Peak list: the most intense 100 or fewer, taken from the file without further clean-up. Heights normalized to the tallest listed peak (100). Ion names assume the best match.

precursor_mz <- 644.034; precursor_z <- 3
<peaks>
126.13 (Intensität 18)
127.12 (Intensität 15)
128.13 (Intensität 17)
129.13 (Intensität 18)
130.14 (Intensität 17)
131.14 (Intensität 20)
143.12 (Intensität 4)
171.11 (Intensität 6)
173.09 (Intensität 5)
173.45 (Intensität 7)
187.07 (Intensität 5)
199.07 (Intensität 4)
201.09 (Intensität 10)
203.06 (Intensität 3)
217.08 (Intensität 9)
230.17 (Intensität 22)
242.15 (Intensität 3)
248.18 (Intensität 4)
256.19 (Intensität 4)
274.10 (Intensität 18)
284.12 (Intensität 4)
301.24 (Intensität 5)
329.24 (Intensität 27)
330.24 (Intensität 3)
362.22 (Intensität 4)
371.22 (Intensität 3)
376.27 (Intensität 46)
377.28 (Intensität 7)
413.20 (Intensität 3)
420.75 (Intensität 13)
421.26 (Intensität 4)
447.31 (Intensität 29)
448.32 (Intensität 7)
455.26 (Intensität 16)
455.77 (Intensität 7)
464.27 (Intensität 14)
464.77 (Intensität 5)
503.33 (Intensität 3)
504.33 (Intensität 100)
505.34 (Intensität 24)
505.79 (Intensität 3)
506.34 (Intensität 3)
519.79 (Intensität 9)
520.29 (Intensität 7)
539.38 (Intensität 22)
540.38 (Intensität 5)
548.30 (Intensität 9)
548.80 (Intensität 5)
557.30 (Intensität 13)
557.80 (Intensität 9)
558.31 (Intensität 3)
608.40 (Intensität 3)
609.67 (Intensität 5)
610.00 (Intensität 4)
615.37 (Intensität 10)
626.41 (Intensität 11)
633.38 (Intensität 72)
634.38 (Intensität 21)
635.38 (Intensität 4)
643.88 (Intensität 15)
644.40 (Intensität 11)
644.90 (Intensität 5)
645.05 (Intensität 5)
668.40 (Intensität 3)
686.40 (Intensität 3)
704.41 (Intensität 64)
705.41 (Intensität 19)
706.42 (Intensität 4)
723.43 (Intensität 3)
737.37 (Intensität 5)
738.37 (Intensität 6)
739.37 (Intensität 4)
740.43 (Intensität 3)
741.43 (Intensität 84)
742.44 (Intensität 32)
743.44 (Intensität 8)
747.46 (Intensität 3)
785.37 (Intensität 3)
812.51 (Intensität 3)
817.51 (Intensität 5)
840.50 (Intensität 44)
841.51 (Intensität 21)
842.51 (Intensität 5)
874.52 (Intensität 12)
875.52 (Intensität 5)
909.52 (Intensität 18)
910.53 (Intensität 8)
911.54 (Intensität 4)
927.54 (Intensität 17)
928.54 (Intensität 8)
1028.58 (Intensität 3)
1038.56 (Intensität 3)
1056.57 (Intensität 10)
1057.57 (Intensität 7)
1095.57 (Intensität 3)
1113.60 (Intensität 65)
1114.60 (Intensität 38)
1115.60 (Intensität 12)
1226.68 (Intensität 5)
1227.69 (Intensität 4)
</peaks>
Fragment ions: {"376.27": "y1", "447.31": "y2", "504.33": "y3", "633.38": "y4", "704.41": "y5", "817.51": "y6", "874.52": "y7", "329.24": "b1", "539.38": "b3", "626.41": "b4", "741.43": "b5", "840.50": "b6", "927.54": "b7", "1056.57": "b8", "1113.60": "b9", "1226.68": "b10", "615.37": "y4-H2O", "686.40": "y5-H2O", "608.40": "b4-H2O", "723.43": "b5-H2O", "909.52": "b7-H2O", "1038.56": "b8-H2O", "301.24": "a1", "812.51": "a6", "1028.58": "a8", "143.12": "internal GL-CO", "171.11": "internal GL", "173.09": "internal AE-CO", "187.07": "internal EG", "199.07": "internal SE-H2O", "201.09": "internal AE", "203.06": "internal SD", "217.08": "internal SE", "242.15": "internal GLA", "274.10": "internal SEG", "413.20": "internal PISD", "230.17": "tag ion", "126.13": "reporter", "127.12": "reporter", "128.13": "reporter", "129.13": "reporter", "130.14": "reporter", "131.14": "reporter", "330.24": "b1 iso1", "377.28": "y1 iso1", "448.32": "y2 iso1", "505.34": "y3 iso1", "506.34": "y3 iso2", "540.38": "b3 iso1", "634.38": "y4 iso1", "635.38": "y4 iso2", "705.41": "y5 iso1", "706.42": "y5 iso2", "742.44": "b5 iso1", "743.44": "b5 iso2", "841.51": "b6 iso1", "842.51": "b6 iso2", "875.52": "y7 iso1", "910.53": "b7-H2O iso1", "911.54": "b7-H2O iso2", "928.54": "b7 iso1", "1057.57": "b8 iso1", "1114.60": "b9 iso1", "1115.60": "b9 iso2", "1227.69": "b10 iso1"}
Putative IDs:
1. [+229.1629]-VPISDVSEGLAEGAK[+229.1629] - high
Molecular formula: C79[13C]8H146N18[15N]2O28; Monoisotopic mass: 1929.0825 Da; Intensity explained: 83%; Species: Arabidopsis thaliana; Observed mass: 1929.080 Da; Order taken from the database: P2-I3

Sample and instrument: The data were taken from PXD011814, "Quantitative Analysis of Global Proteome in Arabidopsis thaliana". Taxon: Arabidopsis thaliana. Peptides were generated by digestion with trypsin. Acquired on Q Exactive with HCD.